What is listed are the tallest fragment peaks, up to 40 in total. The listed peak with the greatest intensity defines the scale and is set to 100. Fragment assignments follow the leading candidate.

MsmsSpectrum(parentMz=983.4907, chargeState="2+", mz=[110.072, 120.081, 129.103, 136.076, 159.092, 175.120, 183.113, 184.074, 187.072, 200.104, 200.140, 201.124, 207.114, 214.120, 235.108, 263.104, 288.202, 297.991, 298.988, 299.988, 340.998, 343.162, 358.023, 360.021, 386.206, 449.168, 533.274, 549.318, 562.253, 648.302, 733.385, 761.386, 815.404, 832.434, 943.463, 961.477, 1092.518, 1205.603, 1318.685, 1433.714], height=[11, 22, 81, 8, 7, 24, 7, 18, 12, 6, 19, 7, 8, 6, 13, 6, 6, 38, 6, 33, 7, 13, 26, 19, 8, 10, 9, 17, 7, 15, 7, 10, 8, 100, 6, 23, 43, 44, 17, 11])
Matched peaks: 175.120 -> y(1) +R, 549.318 -> y(4) +NIF, 832.434 -> y(7) +PGE, 961.477 -> y(8) +E, 1092.518 -> y(9) +M, 1205.603 -> y(10) +L, 1318.685 -> y(11) +I, 1433.714 -> y(12) +D, 200.140 -> b(2) +AK, 386.206 -> b(4) +GE, 533.274 -> b(5) +F, 648.302 -> b(6) +D, 761.386 -> b(7) +I, 815.404 -> y(7)-NH3, 943.463 -> y(8)-H2O, 183.113 -> b(2)-NH3, 187.072 -> int. GE, 235.108 -> int. FD-CO, 263.104 -> int. FD, 449.168 -> int. GEFD, 120.081 -> Imm-F
ID: AKGEFDILMEPGENIFR (98%)
Molecular formula: C88H136N22O27S | Theoretical neutral mass: 1964.9666 Da | Precursor error: +0.1 ppm | Explained intensity: 57% | Backbone bonds with an ion: 10 of 16 | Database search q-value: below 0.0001

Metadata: organism=Neurospora crassa. Experimental condition: strain: FGSC 2489; genotype: wild type; medium: Vogel's salts, pre-grown on 2% sucrose; treatment: D-xylose; dose: 2 mM; time: 2 minute. enzyme=trypsin. Acquisition instrument: Q Exactive.